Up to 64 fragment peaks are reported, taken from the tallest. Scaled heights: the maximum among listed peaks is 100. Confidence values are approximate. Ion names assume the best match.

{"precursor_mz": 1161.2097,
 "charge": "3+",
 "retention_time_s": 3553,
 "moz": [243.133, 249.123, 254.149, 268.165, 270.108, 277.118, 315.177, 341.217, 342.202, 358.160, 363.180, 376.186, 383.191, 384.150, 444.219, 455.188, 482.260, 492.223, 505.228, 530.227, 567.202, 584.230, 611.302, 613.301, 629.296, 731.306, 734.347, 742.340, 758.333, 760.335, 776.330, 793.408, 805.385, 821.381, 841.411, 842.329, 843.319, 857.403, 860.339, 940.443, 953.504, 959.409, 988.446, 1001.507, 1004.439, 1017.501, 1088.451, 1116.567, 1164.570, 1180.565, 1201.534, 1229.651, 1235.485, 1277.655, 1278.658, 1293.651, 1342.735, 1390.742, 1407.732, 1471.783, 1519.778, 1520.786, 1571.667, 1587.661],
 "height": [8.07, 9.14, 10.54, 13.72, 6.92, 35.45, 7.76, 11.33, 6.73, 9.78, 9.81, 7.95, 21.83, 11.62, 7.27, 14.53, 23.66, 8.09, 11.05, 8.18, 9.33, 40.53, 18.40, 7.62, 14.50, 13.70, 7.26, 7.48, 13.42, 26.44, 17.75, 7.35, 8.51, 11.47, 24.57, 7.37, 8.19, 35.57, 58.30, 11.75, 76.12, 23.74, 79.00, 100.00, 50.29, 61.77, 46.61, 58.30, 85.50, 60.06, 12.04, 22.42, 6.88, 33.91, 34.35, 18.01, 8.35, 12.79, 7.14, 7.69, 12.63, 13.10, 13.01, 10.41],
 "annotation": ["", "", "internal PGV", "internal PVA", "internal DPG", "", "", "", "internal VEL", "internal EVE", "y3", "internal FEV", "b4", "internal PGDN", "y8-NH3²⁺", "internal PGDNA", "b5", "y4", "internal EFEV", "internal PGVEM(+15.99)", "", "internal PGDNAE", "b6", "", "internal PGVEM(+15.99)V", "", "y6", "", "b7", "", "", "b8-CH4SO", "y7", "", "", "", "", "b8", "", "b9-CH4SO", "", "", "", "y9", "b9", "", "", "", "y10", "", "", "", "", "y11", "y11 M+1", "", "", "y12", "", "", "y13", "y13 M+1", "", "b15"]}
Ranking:
#1 LDPGVEM(+15.99)VM(+15.99)PGDNAEFEVELIYPVALEEGMR [high]
Mods: oxidation on M7 and oxidation on M9 | Molecular formula: C152H237N35O52S3 | Theoretical neutral mass: 3480.6139 Da | Error: -1.9 ppm | Matched intensity: 47% | Protein match: Elongation factor Tu (tuf, B5Y989) | Protein positions: 355-385 | Species: Coprothermobacter proteolyticus

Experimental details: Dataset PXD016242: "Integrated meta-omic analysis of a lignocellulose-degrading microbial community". A cellulose-degrading, methane-producing microbial consortium (SEM1b) enriched from a biogas reactor was grown on spruce cellulose and sampled over its life cycle at eight time points in triplicate flasks. Metaproteomics, with metatranscriptomics and metabolomics, was used to estimate absolute protein and RNA levels and protein-to-RNA ratios per population over time. Conditions of this sample: organism: SEM1b microbial consortium (Ruminiclostridium thermocellum, Coprothermobacter proteolyticus, Methanothermobacter thermautotrophicus and others); material: cells from culture; medium: spruce cellulose medium; time: 18 h. The peptides come from proteins digested with trypsin. The spectra come from Q Exactive, and fragmentation was by HCD.